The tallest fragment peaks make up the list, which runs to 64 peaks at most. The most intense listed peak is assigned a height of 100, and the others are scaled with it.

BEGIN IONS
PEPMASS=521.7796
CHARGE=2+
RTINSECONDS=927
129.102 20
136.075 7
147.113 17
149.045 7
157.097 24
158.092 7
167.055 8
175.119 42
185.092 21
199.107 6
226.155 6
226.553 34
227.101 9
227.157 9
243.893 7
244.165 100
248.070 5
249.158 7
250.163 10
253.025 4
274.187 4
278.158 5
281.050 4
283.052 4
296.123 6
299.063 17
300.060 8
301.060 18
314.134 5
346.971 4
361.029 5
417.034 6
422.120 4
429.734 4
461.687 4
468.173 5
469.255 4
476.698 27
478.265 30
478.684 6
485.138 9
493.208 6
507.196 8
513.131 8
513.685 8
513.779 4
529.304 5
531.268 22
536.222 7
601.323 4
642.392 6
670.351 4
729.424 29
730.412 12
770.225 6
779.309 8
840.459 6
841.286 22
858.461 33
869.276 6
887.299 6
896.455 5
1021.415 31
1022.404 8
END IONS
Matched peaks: 129.102 = y1-18, 147.113 = y1, 157.097 = a2, 185.092 = b2, 296.123 = b3-18, 314.134 = b3, 429.734 = y7^2+, 469.255 = y8-18^2+, 478.265 = y8^2+, 529.304 = y4, 642.392 = y5, 670.351 = b6, 729.424 = y6, 840.459 = y7-18, 858.461 = y7, 896.455 = b8
What it could be:
* SPESLRPEK: 98%
Modified residues: none
Explained intensity: 28%
Backbone bonds with an ion: 7 of 8
Species: Fervidobacterium pennivorans
Measured neutral mass: 1041.545 Da
Cleavage: one end was not made by the enzyme

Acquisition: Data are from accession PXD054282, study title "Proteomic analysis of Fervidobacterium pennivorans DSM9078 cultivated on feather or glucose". Species sampled: Fervidobacterium pennivorans DSM 9078. Experimental condition: strain: DSM 9078; genome: CP003260. The enzyme used for digestion was trypsin. The instrument in this experiment was Orbitrap Exploris 480.